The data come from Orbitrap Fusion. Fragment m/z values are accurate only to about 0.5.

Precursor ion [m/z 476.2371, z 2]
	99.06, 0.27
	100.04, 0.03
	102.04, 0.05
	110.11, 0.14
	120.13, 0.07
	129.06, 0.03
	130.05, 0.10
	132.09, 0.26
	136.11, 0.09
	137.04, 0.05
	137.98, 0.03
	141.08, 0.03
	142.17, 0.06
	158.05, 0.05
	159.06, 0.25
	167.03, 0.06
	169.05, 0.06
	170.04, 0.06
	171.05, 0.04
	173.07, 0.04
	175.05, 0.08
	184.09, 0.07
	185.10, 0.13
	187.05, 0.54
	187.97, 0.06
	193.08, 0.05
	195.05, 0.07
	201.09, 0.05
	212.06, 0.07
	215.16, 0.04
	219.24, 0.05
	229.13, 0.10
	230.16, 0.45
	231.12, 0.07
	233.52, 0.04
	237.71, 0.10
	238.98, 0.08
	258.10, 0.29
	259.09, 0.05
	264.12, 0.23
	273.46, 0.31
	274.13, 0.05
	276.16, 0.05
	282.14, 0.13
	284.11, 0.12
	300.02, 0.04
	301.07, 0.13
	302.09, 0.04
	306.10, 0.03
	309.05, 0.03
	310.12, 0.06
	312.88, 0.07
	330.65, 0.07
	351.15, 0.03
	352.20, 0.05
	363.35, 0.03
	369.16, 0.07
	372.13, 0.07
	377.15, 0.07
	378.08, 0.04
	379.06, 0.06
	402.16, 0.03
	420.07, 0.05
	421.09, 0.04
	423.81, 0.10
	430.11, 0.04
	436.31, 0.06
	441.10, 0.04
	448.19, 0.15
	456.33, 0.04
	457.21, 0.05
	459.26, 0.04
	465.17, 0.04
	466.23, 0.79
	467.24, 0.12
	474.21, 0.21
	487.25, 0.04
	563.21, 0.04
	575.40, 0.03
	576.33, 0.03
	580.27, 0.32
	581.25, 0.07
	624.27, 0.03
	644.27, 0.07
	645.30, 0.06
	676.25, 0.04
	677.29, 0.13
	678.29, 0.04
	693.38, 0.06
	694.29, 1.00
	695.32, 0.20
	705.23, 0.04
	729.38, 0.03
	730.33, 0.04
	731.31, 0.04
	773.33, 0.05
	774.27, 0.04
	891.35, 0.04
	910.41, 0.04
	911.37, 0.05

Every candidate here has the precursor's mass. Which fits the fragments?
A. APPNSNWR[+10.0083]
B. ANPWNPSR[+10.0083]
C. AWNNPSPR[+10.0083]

Option C.

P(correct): 99%
Peaks accounted for: 159.06: imm. W, 185.10: y1, 230.16: a2, 258.10: b2, 264.12: y2-H2O, 282.14: y2, 351.15: y3-H2O, 352.20: y3-NH3, 369.16: y3, 372.13: b3, 448.19: y4-H2O, 466.23: y4, 563.21: y5-NH3, 580.27: y5, 581.25: y5 13C, 677.29: y6-NH3, 678.29: y6-NH3 13C, 694.29: y6, 695.32: y6 13C